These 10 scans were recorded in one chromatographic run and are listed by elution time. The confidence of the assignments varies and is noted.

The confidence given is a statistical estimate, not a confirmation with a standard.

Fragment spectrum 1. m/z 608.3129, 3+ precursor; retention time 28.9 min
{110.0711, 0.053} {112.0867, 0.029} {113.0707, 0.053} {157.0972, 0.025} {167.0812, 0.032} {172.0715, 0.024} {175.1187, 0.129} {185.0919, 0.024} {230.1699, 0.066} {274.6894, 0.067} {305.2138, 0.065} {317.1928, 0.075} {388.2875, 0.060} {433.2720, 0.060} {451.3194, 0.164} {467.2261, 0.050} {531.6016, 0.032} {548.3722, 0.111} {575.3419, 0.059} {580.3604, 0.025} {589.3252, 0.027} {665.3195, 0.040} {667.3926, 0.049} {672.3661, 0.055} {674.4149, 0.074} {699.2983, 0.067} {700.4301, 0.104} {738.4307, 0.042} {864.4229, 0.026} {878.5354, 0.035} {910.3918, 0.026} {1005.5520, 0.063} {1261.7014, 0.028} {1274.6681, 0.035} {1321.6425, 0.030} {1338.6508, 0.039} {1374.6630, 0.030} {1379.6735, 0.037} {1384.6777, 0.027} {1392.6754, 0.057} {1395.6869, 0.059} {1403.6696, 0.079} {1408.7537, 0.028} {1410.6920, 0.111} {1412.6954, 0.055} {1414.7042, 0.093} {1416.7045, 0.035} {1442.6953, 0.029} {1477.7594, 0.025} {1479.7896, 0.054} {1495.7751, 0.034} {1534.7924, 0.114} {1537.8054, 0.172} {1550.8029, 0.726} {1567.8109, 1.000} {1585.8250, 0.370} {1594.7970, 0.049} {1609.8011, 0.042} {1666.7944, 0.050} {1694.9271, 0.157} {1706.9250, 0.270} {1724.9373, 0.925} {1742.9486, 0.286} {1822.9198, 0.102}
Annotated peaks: 1550.8029: b9-H3PO4, 175.1187: y1, 1822.9198: parent, 317.1928: y3, 305.2138: cleaved tag, 433.2720: b1, 1479.7896: b8-H3PO4, 878.5354: y5, 112.0867: imm. R-NH3, 1408.7537: b7-H3PO4, 589.3252: b3-H3PO4
Sequences that fit:
#1 (+304.21)-QS(+79.97)SEEK(+304.21)EAAR - 65%
#2 (+304.21)-QSS(+79.97)EEK(+304.21)EAAR - 35%

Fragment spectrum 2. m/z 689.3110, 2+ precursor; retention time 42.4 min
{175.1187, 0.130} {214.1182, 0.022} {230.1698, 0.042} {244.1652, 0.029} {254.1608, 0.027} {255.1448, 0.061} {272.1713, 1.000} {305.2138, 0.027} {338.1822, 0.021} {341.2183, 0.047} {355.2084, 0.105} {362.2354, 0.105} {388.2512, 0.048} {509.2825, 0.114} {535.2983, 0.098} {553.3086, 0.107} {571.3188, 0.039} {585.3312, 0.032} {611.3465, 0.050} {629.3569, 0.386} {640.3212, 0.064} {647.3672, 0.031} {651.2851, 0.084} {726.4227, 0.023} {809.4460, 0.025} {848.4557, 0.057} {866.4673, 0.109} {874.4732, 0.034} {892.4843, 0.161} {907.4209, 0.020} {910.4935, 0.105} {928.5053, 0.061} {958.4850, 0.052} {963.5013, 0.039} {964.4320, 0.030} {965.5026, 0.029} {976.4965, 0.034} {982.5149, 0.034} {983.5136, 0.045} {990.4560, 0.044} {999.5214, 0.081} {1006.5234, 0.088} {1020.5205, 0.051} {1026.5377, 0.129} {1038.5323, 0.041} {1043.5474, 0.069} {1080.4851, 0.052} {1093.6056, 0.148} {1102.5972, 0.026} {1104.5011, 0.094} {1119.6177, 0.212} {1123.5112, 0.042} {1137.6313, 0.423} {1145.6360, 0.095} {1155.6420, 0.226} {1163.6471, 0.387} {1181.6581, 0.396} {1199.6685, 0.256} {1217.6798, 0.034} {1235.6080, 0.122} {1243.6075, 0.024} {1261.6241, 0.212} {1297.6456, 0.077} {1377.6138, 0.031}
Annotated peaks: 272.1713: y2, 629.3569: b4-H3PO4, 175.1187: y1, 553.3086: y5-H3PO4, 355.2084: y3-H3PO4, 362.2354: b1, 651.2851: y5, 640.3212: parent-H3PO4^2, 255.1448: y2-NH3, 1377.6138: parent, 254.1608: y2-H2O, 305.2138: cleaved tag, 726.4227: b5-H3PO4, 907.4209: b6-H2O
Sequences that fit:
#1 (+304.21)-GPTS(+79.97)PTT(+79.97)PR - 90%
#2 (+304.21)-GPT(+79.97)SPTT(+79.97)PR - 5%
Modified residues: a TMTpro tag on the N-terminus, phosphorylation on S4 and phosphorylation on T7
Cleavages seen: 4 of 8

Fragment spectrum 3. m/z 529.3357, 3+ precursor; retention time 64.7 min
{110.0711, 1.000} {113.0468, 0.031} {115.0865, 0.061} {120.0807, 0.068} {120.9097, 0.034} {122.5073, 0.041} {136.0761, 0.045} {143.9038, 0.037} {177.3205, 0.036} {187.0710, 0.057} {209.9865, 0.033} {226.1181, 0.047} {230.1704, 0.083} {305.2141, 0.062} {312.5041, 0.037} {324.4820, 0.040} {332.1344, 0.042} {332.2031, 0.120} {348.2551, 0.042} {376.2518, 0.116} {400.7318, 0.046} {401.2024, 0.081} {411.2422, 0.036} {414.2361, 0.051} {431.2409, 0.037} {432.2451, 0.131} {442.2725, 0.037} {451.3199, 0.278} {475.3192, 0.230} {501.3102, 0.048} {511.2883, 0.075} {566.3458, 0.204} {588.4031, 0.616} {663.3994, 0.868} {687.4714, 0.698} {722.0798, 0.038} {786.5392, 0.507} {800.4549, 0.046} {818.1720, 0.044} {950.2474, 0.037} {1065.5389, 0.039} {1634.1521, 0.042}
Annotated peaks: 110.0711: imm. H, 663.3994: y3, 687.4714: b4, 588.4031: b3, 786.5392: b5, 451.3199: y1, 475.3192: b2, 566.3458: y2, 332.2031: y3^2, 376.2518: b1, 305.2141: cleaved tag, 800.4549: y4, 400.7318: y4^2, 348.2551: a1
Sequences that fit:
#1 (+304.21)-AVLVVHPDK(+304.21) - 99%
Modified residues: a TMTpro tag on the N-terminus and a TMTpro tag on K9
Cleavages seen: 8 of 8

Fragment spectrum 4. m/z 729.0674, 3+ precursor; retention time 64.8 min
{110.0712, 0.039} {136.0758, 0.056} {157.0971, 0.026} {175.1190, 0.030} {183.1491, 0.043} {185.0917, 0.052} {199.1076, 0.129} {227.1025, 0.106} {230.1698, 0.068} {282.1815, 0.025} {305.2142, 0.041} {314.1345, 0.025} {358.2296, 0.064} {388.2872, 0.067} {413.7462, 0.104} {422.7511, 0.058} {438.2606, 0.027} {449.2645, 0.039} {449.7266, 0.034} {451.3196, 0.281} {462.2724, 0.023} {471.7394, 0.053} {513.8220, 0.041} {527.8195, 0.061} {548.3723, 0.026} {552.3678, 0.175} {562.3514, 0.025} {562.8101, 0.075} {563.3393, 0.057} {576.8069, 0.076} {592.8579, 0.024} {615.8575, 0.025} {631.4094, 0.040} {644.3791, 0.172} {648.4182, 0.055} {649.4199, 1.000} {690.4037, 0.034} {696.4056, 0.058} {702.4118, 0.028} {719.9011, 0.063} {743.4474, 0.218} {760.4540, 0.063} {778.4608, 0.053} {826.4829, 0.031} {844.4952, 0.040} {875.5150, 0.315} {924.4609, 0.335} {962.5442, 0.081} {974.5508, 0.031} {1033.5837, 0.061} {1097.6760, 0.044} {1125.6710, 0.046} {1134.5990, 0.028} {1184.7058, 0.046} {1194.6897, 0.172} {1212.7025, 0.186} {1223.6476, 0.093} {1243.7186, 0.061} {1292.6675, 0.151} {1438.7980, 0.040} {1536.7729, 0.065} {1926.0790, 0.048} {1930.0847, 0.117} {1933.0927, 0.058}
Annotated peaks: 649.4199: y3, 924.4609: b5-H2O, 875.5150: y5, 451.3196: y1, 743.4474: b4-H3PO4, 1212.7025: b9-H3PO4, 552.3678: y2, 644.3791: b3-H3PO4, 1292.6675: b9-H2O, 199.1076: internal TP, 227.1025: internal PE, 1223.6476: b8, 962.5442: y6, 576.8069: b7^2, 1536.7729: b11, 719.9011: b11-H3PO4^2, 760.4540: y4-H2O, 1033.5837: y7, 1243.7186: y9, 527.8195: b7-H3PO4^2, 696.4056: parent-H3PO4^3, 422.7511: b5-H3PO4^2, 563.3393: b8-H3PO4^2, 778.4608: y4, 471.7394: b5^2, 185.0917: internal SP, 1125.6710: b8-H3PO4, 305.2142: cleaved tag, 844.4952: b5-H3PO4, 1438.7980: b11-H3PO4, 631.4094: y3-H2O, 1134.5990: b7-H2O, 438.2606: y5^2, 157.0971: internal SP-CO, 282.1815: internal PLA, 314.1345: internal SPE
Sequences that fit:
#1 (+304.21)-RNS(+79.97)VTPLASPEPTK(+304.21) - 90%
#2 (+304.21)-RNSVT(+79.97)PLASPEPTK(+304.21) - 10%
Modified residues: a TMTpro tag on the N-terminus, phosphorylation on S3 and a TMTpro tag on K14
Cleavages seen: 8 of 13

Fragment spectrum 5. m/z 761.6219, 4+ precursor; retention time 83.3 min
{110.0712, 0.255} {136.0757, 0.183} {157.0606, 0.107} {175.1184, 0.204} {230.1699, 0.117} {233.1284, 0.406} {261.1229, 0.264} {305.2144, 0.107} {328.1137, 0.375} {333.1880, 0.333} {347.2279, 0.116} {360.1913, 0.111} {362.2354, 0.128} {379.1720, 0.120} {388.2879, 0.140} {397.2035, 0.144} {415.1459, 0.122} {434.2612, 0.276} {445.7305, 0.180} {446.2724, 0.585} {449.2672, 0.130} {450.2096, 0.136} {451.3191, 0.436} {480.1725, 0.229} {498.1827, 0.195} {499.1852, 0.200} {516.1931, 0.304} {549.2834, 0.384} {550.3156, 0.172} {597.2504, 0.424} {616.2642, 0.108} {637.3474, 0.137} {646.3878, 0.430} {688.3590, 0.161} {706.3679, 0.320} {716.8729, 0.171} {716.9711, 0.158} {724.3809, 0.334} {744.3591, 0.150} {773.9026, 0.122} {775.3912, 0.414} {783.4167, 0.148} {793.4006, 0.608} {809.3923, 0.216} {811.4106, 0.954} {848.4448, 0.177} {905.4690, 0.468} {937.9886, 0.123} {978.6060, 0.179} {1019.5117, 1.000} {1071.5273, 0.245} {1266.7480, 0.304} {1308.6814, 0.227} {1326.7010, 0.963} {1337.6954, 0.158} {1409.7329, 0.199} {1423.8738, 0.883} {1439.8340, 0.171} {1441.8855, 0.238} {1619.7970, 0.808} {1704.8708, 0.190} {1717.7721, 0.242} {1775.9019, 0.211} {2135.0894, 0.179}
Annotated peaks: 1019.5117: y10, 1326.7010: y13, 811.4106: b6, 1619.7970: b14-H3PO4, 793.4006: b6-H2O, 446.2724: y4, 905.4690: y9, 646.3878: y6, 233.1284: internal PY-CO, 724.3809: b5, 333.1880: y3, 706.3679: b5-H2O, 261.1229: internal PY, 110.0712: imm. H, 1071.5273: b8, 1717.7721: b14, 1308.6814: y13-H2O, 1775.9019: y18-H3PO4, 175.1184: y1, 1409.7329: y14-H3PO4, 1704.8708: y17-H3PO4, 136.0757: imm. Y, 2135.0894: y21-H3PO4, 848.4448: y8, 550.3156: b3, 783.4167: a6, 637.3474: b4, 449.2672: b2, 362.2354: b1, 937.9886: y19-H3PO4^2, 773.9026: y15-H3PO4^2, 360.1913: internal PYV, 305.2144: cleaved tag
Sequences that fit:
#1 (+304.21)-GSTSSSPYVAASHT(+79.97)PPINGSDSILGTR - 90%
#2 (+304.21)-GSTSSSPYVAAS(+79.97)HTPPINGSDSILGTR - 5%
Modified residues: a TMTpro tag on the N-terminus and phosphorylation on T14
Cleavages seen: 15 of 26

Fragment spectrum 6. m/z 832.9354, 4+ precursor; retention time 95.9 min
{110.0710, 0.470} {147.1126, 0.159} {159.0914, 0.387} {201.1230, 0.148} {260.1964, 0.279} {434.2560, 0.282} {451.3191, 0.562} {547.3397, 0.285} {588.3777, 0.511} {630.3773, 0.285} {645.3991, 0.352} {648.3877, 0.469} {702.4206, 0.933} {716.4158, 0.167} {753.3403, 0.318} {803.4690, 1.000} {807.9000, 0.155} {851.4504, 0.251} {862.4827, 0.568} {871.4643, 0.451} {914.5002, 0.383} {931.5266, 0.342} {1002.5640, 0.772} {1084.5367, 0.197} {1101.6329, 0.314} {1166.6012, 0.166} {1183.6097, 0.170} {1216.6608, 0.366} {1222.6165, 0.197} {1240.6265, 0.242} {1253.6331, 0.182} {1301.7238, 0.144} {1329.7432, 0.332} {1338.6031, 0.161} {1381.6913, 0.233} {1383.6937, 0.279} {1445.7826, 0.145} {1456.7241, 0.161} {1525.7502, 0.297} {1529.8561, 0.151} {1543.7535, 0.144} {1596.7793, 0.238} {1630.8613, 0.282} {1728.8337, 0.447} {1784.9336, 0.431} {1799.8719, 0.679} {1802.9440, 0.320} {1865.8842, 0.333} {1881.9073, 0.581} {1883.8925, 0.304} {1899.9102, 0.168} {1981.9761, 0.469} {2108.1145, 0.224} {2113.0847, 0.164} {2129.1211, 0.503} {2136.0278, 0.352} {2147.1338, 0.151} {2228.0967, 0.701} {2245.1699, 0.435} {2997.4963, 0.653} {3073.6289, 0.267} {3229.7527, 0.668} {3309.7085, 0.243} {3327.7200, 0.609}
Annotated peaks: 803.4690: y5, 702.4206: y4, 1002.5640: y7, 2228.0967: b18, 1799.8719: b14, 451.3191: y1, 588.3777: y2, 110.0710: imm. H, 1981.9761: b16-H2O, 1728.8337: b13, 159.0914: imm. W, 914.5002: y6-NH3, 1216.6608: y9, 645.3991: y3, 931.5266: y6, 1329.7432: y10, 1802.9440: b15-H3PO4, 1101.6329: y8, 1883.8925: b15-NH3, 1525.7502: b11-H2O, 1630.8613: b13-H3PO4, 851.4504: b14-H3PO4^2, 1596.7793: b12-H2O, 1381.6913: b9-H2O, 1253.6331: b8-H2O, 716.4158: b3-H2O, 1166.6012: b7-H2O, 2113.0847: b17, 1456.7241: b10, 807.9000: b12^2, 1529.8561: y12, 201.1230: internal SL, 1445.7826: b11-H3PO4, 1301.7238: b9-H3PO4, 1543.7535: b11
Sequences that fit:
#1 (+304.21)-WRSLGS(+79.97)LSQGSANATVLDVAQTGGHK(+304.21) - 50%
#2 (+304.21)-WRS(+79.97)LGSLSQGSANATVLDVAQTGGHK(+304.21) - 45%

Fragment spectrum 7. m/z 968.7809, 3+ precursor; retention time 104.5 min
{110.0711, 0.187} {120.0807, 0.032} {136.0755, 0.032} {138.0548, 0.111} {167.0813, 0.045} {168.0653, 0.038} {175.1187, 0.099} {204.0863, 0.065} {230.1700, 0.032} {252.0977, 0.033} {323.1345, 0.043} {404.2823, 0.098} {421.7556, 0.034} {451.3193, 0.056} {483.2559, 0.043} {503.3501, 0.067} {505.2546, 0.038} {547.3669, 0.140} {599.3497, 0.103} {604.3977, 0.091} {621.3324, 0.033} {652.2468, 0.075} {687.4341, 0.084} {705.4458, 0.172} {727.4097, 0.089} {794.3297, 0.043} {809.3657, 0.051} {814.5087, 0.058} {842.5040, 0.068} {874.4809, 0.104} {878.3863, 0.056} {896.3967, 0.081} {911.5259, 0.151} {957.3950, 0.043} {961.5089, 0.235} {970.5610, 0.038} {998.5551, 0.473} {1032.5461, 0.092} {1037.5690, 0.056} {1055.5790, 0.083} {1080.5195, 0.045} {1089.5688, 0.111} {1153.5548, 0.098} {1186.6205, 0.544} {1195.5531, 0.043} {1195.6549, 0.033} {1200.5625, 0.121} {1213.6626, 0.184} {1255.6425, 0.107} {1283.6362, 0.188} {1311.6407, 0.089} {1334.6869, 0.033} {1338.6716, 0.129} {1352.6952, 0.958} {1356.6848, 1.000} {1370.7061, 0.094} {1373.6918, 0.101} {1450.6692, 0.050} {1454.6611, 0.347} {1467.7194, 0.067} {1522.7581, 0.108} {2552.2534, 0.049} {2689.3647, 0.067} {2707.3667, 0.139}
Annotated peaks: 1356.6848: b10-H3PO4, 1352.6952: y13-H3PO4, 1186.6205: y11, 998.5551: b7-H3PO4, 1454.6611: b10, 961.5089: y8, 110.0711: imm. H, 705.4458: b4, 911.5259: b6-H3PO4, 1089.5688: y10, 1255.6425: y12-H3PO4, 874.4809: y7, 599.3497: y5, 175.1187: y1, 1153.5548: b8, 404.2823: b1, 1032.5461: y9, 604.3977: b3, 727.4097: y6, 687.4341: b4-H2O, 1055.5790: b8-H3PO4, 896.3967: y16-NH3^2, 842.5040: b5, 503.3501: b2, 1467.7194: y14-H3PO4, 814.5087: a5, 1450.6692: y13, 483.2559: y4-NH3, 505.2546: b6^2, 421.7556: b5^2, 621.3324: b9-H3PO4^2, 120.0807: imm. F
Sequences that fit:
#1 (+304.21)-VVTTHS(+79.97)SGWDPS(+79.97)PGASFQVPEVR - 95%
#2 (+304.21)-VVTTHSS(+79.97)GWDPS(+79.97)PGASFQVPEVR - 5%
Modified residues: a TMTpro tag on the N-terminus, phosphorylation on S6 and phosphorylation on S12
Cleavages seen: 16 of 22

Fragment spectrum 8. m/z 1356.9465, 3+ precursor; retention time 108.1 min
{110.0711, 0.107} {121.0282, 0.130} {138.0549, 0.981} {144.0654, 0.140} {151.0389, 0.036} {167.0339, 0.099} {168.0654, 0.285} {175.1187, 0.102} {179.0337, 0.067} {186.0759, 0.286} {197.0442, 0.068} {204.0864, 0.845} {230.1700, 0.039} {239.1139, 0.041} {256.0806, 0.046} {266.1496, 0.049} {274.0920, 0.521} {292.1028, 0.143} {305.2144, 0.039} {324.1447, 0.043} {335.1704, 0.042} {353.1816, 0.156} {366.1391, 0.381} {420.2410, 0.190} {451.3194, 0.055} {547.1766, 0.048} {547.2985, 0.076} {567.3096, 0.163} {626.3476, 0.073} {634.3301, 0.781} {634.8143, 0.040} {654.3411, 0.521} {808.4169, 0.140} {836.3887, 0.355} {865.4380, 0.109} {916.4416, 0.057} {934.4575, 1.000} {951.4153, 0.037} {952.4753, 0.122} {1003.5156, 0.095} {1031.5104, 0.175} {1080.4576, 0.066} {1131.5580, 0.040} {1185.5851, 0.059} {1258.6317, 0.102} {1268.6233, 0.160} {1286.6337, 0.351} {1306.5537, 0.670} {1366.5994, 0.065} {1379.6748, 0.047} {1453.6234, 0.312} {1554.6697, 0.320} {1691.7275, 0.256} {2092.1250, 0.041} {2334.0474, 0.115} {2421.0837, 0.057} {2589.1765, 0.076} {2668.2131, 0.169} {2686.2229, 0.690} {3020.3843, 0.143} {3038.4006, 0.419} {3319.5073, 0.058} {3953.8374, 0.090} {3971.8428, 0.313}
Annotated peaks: 934.4575: b7-H3PO4, 634.3301: y5, 1306.5537: y11, 654.3411: b3, 836.3887: y7, 1286.6337: b11-H3PO4, 1554.6697: y13, 1453.6234: y12, 1691.7275: y14, 420.2410: b1, 1031.5104: b8-H3PO4, 2668.2131: y24-NH3, 567.3096: b2, 353.1816: internal PPGT, 808.4169: b5, 865.4380: b6, 110.0711: imm. H, 175.1187: y1, 547.2985: y4, 626.3476: a3, 1080.4576: y9, 1366.5994: b11-H2O, 1185.5851: b10-H3PO4, 266.1496: internal PPA, 324.1447: internal WH, 239.1139: internal HT, 305.2144: cleaved tag, 951.4153: y8
Sequences that fit:
#1 (+304.21)-DFSPGGS(+79.97)PPGTPPASPLSSAWHTFPEEDSDSPQFR - 80%
#2 (+304.21)-DFSPGGSPPGT(+79.97)PPASPLSSAWHTFPEEDSDSPQFR - 15%

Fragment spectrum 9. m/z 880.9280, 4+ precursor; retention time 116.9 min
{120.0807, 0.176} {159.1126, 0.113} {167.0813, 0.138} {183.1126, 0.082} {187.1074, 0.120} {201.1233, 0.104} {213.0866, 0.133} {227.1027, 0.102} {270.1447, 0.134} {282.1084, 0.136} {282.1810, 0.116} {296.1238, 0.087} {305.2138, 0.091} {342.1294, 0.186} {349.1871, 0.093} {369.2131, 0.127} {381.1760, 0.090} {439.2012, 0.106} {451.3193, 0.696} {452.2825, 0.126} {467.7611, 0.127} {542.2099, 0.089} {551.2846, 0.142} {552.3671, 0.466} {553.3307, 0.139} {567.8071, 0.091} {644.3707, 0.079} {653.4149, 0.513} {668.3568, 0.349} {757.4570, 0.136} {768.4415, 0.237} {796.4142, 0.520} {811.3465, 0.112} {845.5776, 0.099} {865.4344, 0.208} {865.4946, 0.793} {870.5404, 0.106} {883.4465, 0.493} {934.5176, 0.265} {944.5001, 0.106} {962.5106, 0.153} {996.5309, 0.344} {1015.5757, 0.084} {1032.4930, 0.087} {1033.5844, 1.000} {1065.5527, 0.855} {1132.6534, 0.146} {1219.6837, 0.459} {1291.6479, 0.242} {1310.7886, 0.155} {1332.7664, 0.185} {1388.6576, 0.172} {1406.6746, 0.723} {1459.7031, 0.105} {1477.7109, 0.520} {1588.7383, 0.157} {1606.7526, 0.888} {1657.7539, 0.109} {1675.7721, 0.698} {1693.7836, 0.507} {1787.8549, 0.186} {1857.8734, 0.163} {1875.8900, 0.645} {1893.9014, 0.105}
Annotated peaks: 1033.5844: y7-H3PO4, 1606.7526: b12-H3PO4, 1065.5527: b7-H3PO4, 865.4946: y5, 1406.6746: b10-H3PO4, 451.3193: y1, 796.4142: b4, 1477.7109: b11-H3PO4, 653.4149: y3, 1693.7836: b13-H3PO4, 883.4465: b5, 552.3671: y2, 1219.6837: y9-H3PO4, 668.3568: b3, 996.5309: b6, 934.5176: y6-H3PO4, 1291.6479: b9-H3PO4, 768.4415: y4, 865.4344: b5-H2O, 342.1294: internal PED, 1332.7664: y10-H3PO4, 120.0807: imm. F, 1132.6534: y8-H3PO4, 553.3307: b2, 213.0866: internal PD, 467.7611: y6-H3PO4^2, 452.2825: b1, 187.1074: internal SV, 159.1126: internal SV-CO, 1893.9014: b15-H3PO4, 201.1233: internal SL, 227.1027: internal PE, 305.2138: cleaved tag, 542.2099: internal PEDAE, 1032.4930: y6, 183.1126: internal SL-H2O
Sequences that fit:
#1 (+304.21)-FTDQSLS(+79.97)PEDAESLSVLSVVS(+79.97)PDTTK(+304.21) - 99%
Modified residues: a TMTpro tag on the N-terminus, phosphorylation on S7, phosphorylation on S21 and a TMTpro tag on K26
Cleavages seen: 12 of 25

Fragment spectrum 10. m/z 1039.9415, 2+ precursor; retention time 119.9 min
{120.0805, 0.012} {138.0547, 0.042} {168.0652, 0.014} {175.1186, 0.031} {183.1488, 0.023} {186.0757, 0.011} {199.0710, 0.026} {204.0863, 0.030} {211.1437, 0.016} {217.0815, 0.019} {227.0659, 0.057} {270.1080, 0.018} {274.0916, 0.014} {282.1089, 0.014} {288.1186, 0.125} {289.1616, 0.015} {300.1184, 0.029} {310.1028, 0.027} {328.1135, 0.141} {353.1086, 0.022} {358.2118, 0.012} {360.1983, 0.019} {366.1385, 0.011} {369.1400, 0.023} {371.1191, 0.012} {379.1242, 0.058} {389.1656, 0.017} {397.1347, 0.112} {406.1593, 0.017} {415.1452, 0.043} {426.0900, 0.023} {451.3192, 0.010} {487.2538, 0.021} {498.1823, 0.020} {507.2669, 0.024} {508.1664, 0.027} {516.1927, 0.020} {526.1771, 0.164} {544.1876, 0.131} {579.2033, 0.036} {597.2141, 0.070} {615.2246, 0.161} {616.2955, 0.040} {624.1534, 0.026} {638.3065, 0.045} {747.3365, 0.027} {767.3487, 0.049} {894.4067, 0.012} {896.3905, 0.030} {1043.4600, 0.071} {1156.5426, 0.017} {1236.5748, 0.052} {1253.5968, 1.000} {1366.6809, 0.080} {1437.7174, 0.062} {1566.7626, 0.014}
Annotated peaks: 1253.5968: y10, 615.2246: b6-H3PO4, 328.1135: b3-H3PO4, 544.1876: b5-H3PO4, 288.1186: internal SEA, 1366.6809: y11, 1043.4600: y8, 1437.7174: y12, 227.0659: b2-H3PO4, 1236.5748: y10-NH3, 767.3487: y6, 638.3065: y5, 415.1452: b4-H3PO4, 616.2955: internal PIFEE, 175.1186: y1, 896.3905: y7, 747.3365: internal PIFEEM, 624.1534: b5-H2O, 199.0710: internal DT-H2O, 507.2669: y4, 183.1488: internal IP-CO, 426.0900: b3, 487.2538: internal PIFE, 217.0815: internal DT, 360.1983: y3, 270.1080: internal SEA-H2O, 389.1656: internal TSEA, 406.1593: internal FEE, 1156.5426: y9, 211.1437: internal IP, 289.1616: y2, 1566.7626: y13, 358.2118: internal PIF, 120.0805: imm. F
Sequences that fit:
#1 (+42.01)-S(+79.97)DTSEAIPIFEEMFANR - 80%
#2 (+42.01)-SDT(+79.97)SEAIPIFEEMFANR - 20%

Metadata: Sample: Rattus norvegicus. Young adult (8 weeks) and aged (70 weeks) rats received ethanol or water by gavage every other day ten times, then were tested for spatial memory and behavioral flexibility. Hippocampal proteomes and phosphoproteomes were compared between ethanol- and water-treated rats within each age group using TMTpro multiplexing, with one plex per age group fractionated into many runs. Protein digestion was performed with trypsin. Acquisition instrument: Q Exactive HF.